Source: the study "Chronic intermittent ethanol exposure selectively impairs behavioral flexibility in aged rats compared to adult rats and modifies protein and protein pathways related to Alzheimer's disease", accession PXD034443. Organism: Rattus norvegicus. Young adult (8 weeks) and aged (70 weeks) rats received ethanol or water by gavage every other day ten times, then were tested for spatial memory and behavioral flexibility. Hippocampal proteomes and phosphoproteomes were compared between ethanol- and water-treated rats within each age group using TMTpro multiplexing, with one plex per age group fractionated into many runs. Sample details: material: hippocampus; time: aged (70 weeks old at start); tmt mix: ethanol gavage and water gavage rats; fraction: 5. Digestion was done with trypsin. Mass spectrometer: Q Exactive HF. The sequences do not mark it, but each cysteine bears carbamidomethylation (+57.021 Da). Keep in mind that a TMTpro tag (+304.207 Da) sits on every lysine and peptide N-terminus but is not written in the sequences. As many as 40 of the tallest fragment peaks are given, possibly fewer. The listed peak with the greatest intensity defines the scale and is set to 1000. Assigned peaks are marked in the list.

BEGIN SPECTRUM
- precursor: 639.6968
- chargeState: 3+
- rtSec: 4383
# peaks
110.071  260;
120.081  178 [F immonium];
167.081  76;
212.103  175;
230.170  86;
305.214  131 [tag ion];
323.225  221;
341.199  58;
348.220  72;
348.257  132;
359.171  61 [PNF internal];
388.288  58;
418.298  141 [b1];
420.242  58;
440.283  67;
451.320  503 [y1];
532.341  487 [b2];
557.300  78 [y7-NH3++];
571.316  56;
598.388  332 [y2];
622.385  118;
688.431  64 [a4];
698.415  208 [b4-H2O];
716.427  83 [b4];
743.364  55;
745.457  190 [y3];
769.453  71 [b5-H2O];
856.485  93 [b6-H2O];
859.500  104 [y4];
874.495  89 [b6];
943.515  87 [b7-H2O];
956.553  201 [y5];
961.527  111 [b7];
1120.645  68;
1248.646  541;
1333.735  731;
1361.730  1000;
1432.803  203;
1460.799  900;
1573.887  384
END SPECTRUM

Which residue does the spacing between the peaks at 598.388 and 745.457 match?
Gap: 147.069 | Match: phenylalanine (F) | Residue mass: 147.068

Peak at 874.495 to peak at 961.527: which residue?
Subtraction gives 87.032, which matches the residue mass of serine (S) (87.032).

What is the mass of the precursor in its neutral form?
The expression (m/z − 1.00728) × 3 evaluates to 1916.069 Da.

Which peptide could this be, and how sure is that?
LNPSASSPNFFK
Confidence: 99%

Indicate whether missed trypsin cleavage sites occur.
No.

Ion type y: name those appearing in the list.
y1, y2, y3, y4 and y5.

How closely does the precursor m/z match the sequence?
Taking 639.6957 as the calculated m/z, the error equals +1.7 ppm.

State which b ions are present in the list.
b1, b2, b4, b6 and b7.